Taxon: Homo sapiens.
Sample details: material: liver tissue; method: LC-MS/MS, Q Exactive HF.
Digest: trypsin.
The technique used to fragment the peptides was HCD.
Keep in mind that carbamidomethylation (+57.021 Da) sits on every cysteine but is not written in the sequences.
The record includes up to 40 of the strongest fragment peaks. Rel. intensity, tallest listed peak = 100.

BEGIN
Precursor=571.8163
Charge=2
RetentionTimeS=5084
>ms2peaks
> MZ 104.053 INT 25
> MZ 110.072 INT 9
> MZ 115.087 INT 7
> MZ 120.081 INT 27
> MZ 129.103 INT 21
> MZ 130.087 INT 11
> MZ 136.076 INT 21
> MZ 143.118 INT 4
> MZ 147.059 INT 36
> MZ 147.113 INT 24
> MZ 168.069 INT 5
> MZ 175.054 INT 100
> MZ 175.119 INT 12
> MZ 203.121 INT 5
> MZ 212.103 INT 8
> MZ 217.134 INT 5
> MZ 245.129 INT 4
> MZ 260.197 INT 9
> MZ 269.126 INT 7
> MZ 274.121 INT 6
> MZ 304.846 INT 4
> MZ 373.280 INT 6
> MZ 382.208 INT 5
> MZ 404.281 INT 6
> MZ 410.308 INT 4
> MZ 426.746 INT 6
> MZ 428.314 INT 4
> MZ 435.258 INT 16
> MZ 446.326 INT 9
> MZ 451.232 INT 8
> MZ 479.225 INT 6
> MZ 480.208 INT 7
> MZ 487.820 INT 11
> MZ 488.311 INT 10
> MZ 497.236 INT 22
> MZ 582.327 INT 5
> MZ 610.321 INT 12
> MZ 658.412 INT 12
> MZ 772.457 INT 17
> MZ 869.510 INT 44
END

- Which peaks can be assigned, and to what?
  147.113 y1, 260.197 y2, 373.280 y3, 488.311 y4, 658.412 y6, 772.457 y7, 869.510 y8, 435.258 y8^2, 175.054 b1, 274.121 b2, 129.103 y1-H2O, 130.087 y1-NH3, 426.746 y8-NH3^2, 147.059 a1, 212.103 int. PN, 269.126 int. PNG, 382.208 int. PNGL, 497.236 int. PNGLD, 610.321 int. PNGLDI, 104.053 imm(M)

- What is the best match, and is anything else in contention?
    (+43.01)-MVPNGLDILK	0.99

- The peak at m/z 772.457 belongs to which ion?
  At m/z 772.457: y7, corresponding to the last 7 residues (NGLDILK), charge 1+.

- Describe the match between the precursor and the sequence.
  Calculated m/z: 571.8155; error: +1.3 ppm.

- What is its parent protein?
  Glycogen debranching enzyme (AGL, P35573), residues 1167 to 1176.

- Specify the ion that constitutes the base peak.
  The ion b1 gives the peak at m/z 175.054; it corresponds to the first residue (M), charge 1+.